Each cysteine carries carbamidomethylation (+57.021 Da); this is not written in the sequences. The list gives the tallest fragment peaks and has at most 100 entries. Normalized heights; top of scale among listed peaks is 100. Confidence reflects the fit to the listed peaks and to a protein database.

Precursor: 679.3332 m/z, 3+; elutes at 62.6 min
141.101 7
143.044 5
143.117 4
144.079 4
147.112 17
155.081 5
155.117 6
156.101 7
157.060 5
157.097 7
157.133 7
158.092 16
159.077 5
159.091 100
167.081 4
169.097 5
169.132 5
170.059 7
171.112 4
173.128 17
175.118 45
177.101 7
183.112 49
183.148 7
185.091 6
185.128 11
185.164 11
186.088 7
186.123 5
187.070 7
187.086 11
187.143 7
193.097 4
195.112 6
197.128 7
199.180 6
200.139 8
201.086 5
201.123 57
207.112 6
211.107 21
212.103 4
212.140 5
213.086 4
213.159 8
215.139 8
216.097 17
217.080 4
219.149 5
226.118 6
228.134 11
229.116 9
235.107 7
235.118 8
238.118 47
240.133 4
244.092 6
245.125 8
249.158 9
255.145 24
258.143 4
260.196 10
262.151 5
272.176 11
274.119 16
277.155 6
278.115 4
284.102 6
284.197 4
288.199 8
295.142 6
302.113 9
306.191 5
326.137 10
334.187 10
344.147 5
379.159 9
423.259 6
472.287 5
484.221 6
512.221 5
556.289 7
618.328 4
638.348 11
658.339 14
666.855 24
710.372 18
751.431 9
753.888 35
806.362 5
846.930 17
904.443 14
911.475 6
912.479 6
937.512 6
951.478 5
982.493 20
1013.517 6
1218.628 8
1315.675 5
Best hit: EVDWSSPPRPLSEFFSR 0.99
Formula: C93H134N24O28 | Precursor mass error: -1.1 ppm | Observed mass: 2034.978 Da | Order taken from the database: E1-V2, P8-R9, P10-E13
Annotated peaks: 159.091 (immonium W), 201.123 (a2), 175.118 (y1), 753.888 (y13^2+), 666.855 (y11^2+), 211.107 (b2-18), 982.493 (y8), 710.372 (y12^2+), 846.930 (y14^2+), 158.092 (y1-17), 274.119 (int. WS), 904.443 (y15^2+), 658.339 (y11-17^2+), 326.137 (b3-18), 302.113 (int. DW), 229.116 (b2), 245.125 (y2-17), 1218.628 (y10-17), 157.097 (int. SP-28), 556.289 (y4), 235.107 (int. FS), 295.142 (int. FF), 195.112 (int. PP), 185.091 (int. SP), 207.112 (int. FS-28), 512.221 (b4-18), 1315.675 (y11-17), 344.147 (b3), 262.151 (y2), 167.081 (int. SP-18), 618.328 (y10^2+), 217.080 (int. SE)

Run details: Protease for the digest: trypsin. Method used for fragmentation: HCD.